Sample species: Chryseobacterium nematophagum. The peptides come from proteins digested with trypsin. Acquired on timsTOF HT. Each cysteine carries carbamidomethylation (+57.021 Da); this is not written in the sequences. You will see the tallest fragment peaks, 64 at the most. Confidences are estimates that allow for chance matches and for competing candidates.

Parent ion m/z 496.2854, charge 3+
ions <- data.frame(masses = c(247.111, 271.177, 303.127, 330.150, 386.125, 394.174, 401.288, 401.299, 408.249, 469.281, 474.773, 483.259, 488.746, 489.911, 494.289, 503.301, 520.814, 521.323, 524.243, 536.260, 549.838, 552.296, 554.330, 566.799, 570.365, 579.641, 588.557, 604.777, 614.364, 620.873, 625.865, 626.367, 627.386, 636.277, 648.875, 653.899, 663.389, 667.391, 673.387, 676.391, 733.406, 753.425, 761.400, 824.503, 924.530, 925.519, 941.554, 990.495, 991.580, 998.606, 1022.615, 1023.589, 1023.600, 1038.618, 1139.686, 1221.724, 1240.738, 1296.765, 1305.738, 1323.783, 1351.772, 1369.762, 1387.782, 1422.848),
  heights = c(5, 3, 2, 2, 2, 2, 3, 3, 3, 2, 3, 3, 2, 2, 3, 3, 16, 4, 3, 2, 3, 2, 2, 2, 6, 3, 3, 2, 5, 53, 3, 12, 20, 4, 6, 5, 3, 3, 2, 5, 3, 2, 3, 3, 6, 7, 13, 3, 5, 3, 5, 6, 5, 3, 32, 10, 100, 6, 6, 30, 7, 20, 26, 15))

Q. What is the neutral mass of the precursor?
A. Applying (m/z − 1.00728) × 3 yields 1485.834 Da.

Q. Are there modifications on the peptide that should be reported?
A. Yes, namely oxidation on M2.

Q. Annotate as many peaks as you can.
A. y3 at 401.288, y5 at 627.386, y8 at 941.554, y9 2+ at 520.814, y10 at 1139.686, y11 at 1240.738, y11 2+ at 620.873, y12 at 1387.782, b2 at 247.111, y2-NH3 at 271.177, y8-NH3 at 924.530, y9-H2O at 1022.615, y9-NH3 at 1023.600, y12-CH4SO at 1323.783, y12-H2O at 1369.762, b3-H2O at 330.150

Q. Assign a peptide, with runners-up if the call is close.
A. VM(+15.99)TVVGTRPEIIR, confident

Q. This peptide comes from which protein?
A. UDP-N-acetylglucosamine 2-epimerase (Non-hydrolyzing) (D1632_06620, A0A3M7LCR1), residues 6 to 18 (other genes whose proteins hold it: 1).

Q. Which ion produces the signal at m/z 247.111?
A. Identity of m/z 247.111: b2 - the first 2 residues (VM), charge 1+.

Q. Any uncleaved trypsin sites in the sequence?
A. The peptide contains none.

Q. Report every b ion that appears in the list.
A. b2.